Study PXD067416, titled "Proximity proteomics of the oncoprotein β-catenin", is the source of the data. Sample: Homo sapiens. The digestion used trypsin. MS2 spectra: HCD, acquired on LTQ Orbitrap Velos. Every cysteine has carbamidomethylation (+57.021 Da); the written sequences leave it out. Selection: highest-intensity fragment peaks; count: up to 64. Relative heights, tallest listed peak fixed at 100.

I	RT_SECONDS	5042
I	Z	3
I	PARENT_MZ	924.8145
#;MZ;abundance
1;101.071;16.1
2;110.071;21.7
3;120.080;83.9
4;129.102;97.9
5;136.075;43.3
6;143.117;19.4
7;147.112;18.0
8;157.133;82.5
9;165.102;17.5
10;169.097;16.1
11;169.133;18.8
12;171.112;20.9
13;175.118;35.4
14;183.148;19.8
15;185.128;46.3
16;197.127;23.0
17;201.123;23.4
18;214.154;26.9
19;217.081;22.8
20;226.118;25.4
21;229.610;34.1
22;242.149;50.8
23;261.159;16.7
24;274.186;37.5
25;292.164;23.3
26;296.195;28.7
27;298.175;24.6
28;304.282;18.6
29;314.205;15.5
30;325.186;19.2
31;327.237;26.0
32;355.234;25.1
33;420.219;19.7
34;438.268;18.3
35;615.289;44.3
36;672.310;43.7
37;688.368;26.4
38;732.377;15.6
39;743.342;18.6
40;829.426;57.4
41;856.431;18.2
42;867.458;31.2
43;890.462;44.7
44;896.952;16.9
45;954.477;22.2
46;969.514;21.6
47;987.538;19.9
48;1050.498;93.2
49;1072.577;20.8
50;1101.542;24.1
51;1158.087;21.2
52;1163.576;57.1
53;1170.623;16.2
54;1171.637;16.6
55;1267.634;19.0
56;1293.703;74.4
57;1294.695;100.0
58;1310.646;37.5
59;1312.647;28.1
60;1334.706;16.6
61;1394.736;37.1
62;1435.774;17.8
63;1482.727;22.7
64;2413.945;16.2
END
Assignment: AISEQTGKELLYKFICTTSAIQNR isolated at M+1 (prob. 90%)
Theoretical neutral mass: 2770.4324 Da
From protein: ATP-citrate synthase (ACLY, P53396)
Position in protein: 5-28
Protein's organism: Homo sapiens
Measured neutral mass: 2771.422 Da (M+1 peak)
Residues the ladder does not order: A1-I2, S3-L11, Y12-K13, S19-N23
Assignments: y1 at 175.118, y6 at 688.368, y8 at 890.462, y9 at 1050.498, y10 at 1163.576, y11 at 1310.646, b2 at 185.128, b11 at 1170.623, a2 at 157.133, Q immonium at 101.071, F immonium at 120.080, Y immonium at 136.075, b11 isotope at 1171.637